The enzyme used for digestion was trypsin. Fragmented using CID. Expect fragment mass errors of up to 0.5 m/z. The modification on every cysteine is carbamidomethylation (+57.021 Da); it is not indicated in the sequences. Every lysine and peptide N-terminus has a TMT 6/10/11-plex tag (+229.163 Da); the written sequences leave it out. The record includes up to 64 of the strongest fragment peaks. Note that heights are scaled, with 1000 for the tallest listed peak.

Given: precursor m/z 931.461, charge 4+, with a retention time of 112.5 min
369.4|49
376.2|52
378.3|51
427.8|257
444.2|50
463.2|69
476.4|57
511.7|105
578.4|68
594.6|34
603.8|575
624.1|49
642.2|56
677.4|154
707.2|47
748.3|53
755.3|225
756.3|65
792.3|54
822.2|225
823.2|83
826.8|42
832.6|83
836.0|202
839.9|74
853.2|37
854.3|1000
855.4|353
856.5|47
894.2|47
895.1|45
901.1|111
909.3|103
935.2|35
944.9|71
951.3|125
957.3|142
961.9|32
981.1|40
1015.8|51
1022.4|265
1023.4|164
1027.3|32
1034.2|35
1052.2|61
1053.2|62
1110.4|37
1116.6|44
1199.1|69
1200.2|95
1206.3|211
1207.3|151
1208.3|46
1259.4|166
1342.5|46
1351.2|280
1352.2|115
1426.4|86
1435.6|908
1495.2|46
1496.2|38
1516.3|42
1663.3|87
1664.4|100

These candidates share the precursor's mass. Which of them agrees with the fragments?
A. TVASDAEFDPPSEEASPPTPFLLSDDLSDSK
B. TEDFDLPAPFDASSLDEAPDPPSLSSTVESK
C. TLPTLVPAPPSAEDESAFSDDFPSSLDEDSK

C, which is TLPTLVPAPPSAEDESAFSDDFPSSLDEDSK. The matched b and y ions number 4 for A, 5 for B and 24 for C.

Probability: 99%
Fragment matches:
y1 376.2
b6^2+ 427.8
b2 444.2
y2 463.2
y7^2+ or b8^2+ 511.7
y9^2+ 603.8
b4-H2O 624.1
b4 642.2
y10^2+ 677.4
y4 707.2
b5 755.3
b5 isotope 756.3
y12^2+ 792.3
y5 822.2
y5 isotope 823.2
y13^2+ 836.0
b6 854.3
b6 isotope 855.4
y6 935.2
b7 951.3
b8 or y7 1022.4
y17^2+ 1053.2
y18^2+ 1110.4
y9 1206.3
y9 isotope 1207.3
b22^2+ 1259.4
b24^2+ or y23^2+ 1351.2
y25-NH3^2+ or y25-H2O^2+ 1426.4
y25^2+ 1435.6